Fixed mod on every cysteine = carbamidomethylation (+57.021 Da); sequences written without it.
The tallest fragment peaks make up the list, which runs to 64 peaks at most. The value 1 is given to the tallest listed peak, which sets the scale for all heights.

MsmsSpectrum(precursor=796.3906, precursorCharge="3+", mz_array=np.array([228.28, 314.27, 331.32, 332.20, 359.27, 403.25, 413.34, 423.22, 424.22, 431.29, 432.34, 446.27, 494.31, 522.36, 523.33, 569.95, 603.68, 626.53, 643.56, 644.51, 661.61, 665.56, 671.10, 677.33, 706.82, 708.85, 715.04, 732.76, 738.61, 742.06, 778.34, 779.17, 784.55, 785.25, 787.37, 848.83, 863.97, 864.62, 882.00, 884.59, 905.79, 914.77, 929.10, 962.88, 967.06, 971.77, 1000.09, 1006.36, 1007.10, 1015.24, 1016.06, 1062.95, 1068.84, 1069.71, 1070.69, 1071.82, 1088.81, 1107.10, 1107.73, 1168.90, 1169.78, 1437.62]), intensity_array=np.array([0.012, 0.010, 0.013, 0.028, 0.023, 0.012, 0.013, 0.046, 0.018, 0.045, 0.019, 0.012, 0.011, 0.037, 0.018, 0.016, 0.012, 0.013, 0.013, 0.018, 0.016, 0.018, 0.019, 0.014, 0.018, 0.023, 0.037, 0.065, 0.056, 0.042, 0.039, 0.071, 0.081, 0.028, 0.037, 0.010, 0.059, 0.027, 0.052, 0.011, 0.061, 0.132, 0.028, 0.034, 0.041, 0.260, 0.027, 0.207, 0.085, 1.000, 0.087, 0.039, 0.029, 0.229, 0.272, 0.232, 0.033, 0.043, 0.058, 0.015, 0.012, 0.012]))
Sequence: SSAISNTMICALAQHNYELAGK(+8.01) (confidence 90%)
Formula: C94[13C]6H163N27[15N]2O34S2
Calculated mass: 2386.1501 Da
Intensity explained: 48%
Bond coverage: 7 of 21
Species: Staphylococcus aureus
Neutral mass: 2386.150 Da
Order taken from the database: A3-I4, M8-I9, C10-A20, G21-K22
Marked peaks: 742.06 y13²⁺, 863.97 y15²⁺, 914.77 y16²⁺, 971.77 y17²⁺, 1015.24 y18²⁺, 1107.10 y20²⁺, 738.61 y20³⁺, 359.27 b4, 1088.81 b20²⁺, 784.55 b15-H2O²⁺ or y7-H2O, 1006.36 y18-H2O²⁺ or y18-NH3²⁺

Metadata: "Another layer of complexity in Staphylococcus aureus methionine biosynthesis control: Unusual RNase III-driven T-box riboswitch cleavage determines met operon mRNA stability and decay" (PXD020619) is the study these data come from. Sample organism: Staphylococcus aureus subsp. aureus str. Newman. Sample details: strain: Newman; material: cells; medium: chemically defined medium without methionine; treatment: methionine addition after methionine deprivation; dose: 10 mM methionine. The peptides result from digestion with trypsin. The fragment scans are low resolution (about ±0.5 m/z).